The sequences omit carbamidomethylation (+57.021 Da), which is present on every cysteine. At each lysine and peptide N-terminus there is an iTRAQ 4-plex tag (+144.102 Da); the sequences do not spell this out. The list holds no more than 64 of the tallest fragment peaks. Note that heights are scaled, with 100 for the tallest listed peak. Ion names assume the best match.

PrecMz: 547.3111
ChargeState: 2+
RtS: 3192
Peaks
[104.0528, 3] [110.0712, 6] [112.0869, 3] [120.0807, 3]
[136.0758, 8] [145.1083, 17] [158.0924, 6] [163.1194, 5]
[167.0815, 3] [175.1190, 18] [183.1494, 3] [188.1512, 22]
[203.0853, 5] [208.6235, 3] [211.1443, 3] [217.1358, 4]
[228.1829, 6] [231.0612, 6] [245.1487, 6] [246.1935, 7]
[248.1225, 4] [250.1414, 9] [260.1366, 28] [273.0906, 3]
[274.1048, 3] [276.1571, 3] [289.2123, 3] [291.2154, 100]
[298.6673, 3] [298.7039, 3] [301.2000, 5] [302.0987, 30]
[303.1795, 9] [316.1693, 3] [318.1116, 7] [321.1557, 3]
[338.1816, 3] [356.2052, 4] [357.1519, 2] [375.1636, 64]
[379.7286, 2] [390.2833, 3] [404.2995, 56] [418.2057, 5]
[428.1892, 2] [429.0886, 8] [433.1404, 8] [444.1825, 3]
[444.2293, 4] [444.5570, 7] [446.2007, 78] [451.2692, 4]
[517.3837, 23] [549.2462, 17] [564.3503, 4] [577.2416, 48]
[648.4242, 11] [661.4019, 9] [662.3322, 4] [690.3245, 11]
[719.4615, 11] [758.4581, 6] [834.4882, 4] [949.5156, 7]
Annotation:
104.0528 → Imm-M
145.1083 → tag ion
203.0853 → AM internal
260.1366 → b1+
291.2154 → y1+
316.1693 → AML internal
318.1116 → DAM internal
357.1519 → b2-H2O+
375.1636 → b2+
404.2995 → y2+
418.2057 → a3+
428.1892 → b3-H2O+
446.2007 → b3+
517.3837 → y3+
549.2462 → a4+
577.2416 → b4+
648.4242 → y4+
662.3322 → a5+
690.3245 → b5+
719.4615 → y5+
834.4882 → y6+
Proposed peptide: DDAMLLK (near certain, 99%)
Modifications: only the fixed ones
Formula: C42[13C]6H84N10[15N]2O14S
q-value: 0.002
From protein: 60 kDa heat shock protein, mitochondrial (HSPD1, P10809)
Protein positions: 353-359
Species: Homo sapiens
Precursor neutral mass: 1092.608 Da

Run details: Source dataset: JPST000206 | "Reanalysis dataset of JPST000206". This sample is of Homo sapiens origin. Recorded for this sample: strain: HCT116; material: cells; extract: IMAC phosphopeptide enrichment; itraq mix: metastatic clone (116, 117) and non-metastatic parent clone (114, 115). Digestion of the proteins employed trypsin. Acquisition instrument: LTQ Orbitrap Velos.